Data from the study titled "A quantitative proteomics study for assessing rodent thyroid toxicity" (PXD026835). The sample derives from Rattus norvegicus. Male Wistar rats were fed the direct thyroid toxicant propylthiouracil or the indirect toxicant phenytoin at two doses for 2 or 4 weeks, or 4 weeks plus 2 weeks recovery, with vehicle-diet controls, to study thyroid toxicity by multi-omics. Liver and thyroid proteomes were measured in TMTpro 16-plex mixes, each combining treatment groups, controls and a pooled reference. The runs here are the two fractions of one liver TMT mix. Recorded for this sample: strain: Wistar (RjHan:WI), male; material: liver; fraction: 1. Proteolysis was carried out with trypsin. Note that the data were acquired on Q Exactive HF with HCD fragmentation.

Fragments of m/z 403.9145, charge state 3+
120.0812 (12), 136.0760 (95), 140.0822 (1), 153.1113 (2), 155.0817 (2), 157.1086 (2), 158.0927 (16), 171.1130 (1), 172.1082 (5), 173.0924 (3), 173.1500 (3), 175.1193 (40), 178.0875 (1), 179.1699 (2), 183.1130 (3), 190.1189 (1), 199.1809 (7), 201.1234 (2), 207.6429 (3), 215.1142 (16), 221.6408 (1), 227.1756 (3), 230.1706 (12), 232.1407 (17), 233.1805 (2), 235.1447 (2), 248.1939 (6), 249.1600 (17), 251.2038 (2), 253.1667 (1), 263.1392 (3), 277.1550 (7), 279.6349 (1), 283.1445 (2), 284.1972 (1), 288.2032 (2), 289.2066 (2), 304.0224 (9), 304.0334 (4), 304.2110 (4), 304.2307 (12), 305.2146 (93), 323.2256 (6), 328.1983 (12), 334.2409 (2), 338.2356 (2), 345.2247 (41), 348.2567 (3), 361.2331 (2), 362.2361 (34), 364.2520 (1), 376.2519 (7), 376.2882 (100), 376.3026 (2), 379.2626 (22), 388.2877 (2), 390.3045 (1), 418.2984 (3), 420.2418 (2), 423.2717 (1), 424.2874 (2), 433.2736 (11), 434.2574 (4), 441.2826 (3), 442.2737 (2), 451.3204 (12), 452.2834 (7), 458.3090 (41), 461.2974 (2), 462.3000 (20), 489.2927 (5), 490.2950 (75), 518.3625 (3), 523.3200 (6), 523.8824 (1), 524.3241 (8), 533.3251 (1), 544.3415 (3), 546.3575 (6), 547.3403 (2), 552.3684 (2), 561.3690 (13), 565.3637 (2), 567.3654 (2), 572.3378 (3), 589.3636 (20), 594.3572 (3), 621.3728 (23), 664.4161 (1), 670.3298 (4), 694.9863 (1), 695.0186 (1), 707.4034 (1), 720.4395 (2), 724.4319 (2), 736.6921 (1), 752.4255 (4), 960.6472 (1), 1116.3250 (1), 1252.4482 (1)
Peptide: (+304.21)-GQVYILGR
Conf.: near certain
Chemical formula: C49[13C]7H93N13[15N]2O14; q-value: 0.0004; Protein: Argininosuccinate synthase (Ass1, P09034); Species: Rattus norvegicus; Observed mass: 1208.722 Da
Assignments: imm(Y) 136.0760; y1-H2O 157.1086; y1-NH3 158.0927; internal-LG 171.1130; y1 175.1193; internal-IL-CO 199.1809; y2-NH3 215.1142; internal-IL 227.1756; y2 232.1407; internal-VY-CO 235.1447; internal-YI-CO 249.1600; internal-VY 263.1392; internal-YI 277.1550; internal-ILG 284.1972; cleaved tag 305.2146; y3-NH3 328.1983; a1 334.2409; y3 345.2247; b1 362.2361; y4-NH3 441.2826; y4 458.3090; a2 462.3000; b2 490.2950; a3 561.3690; b3-NH3 572.3378; b3 589.3636; y5 621.3728; y6 720.4395; a4 724.4319; b4 752.4255